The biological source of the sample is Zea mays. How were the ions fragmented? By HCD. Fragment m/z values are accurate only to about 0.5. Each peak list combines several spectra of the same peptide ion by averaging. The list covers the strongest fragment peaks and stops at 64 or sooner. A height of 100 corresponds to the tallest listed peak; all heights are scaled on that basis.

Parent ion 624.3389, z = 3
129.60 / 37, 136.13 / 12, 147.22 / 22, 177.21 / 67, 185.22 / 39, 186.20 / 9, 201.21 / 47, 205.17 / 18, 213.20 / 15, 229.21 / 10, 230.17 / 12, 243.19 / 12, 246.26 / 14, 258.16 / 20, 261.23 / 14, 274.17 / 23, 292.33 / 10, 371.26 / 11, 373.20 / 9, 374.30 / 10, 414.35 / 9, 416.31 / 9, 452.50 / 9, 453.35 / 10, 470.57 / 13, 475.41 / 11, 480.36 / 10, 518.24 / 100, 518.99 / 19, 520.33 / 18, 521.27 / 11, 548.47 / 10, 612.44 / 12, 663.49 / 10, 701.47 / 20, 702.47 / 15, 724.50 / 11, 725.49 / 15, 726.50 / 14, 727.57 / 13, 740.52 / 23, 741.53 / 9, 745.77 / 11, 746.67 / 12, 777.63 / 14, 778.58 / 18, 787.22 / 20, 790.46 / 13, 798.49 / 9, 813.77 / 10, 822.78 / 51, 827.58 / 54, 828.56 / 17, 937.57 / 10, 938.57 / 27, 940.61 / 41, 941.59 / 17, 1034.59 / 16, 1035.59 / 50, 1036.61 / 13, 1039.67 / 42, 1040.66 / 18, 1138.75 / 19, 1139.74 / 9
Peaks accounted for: 147.22 y1, 261.23 y3, 374.30 y4, 475.41 y5, 612.44 y6, 740.52 y8, 827.58 y9, 414.35 y9^2, 940.61 y10, 1039.67 y11, 520.33 y11^2, 1138.75 y12, 790.46 y16^2, 205.17 b2, 292.33 b3, 243.19 y3-H2O, 274.17 b3-H2O, 177.21 a2, 741.53 y8 M+1, 828.56 y9 M+1, 941.59 y10 M+1, 1040.66 y11 M+1, 1139.74 y12 M+1
Candidate: GFSAQELVVLSGAHTIGGK
P(correct): 99%
Modified residues: none | Share of listed intensity explained: 38%